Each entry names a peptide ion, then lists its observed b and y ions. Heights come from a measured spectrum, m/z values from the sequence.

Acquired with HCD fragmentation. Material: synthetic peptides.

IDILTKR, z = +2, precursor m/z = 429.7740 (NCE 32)
175.1190[43] (y1)
229.1183[32] (b2)
259.1765[5] (y4++)
303.2139[7] (y2)
315.7185[17] (y5++)
342.2024[8] (b3)
373.2320[11] (y6++)
404.2616[45] (y3)
517.3456[77] (y4)
630.4297[60] (y5)
745.4567[100] (y6)

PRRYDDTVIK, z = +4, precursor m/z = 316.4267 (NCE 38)
147.1128[72] (y1)
180.1363[1] (y3++)
191.7800[1] (b4+++)
205.6348[22] (b3++)
230.1224[5] (b5+++)
254.1611[10] (b2)
260.1969[30] (y2)
287.1664[6] (b4++)
344.6799[100] (b5++)
345.6871[8] (y6++)
359.2653[3] (y3)
402.1934[67] (b6++)
410.2623[3] (b3)
573.3256[2] (b4)
688.3525[1] (b5)

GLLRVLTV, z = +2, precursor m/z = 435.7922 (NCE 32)
118.0863[78] (y1)
171.1128[20] (b2)
219.1339[76] (y2)
220.6526[4] (b4++)
270.1868[9] (b5++)
440.2980[47] (b4)
539.3664[57] (b5)
587.3875[26] (y5)
652.4504[100] (b6)
700.4716[93] (y6)
753.4981[48] (b7)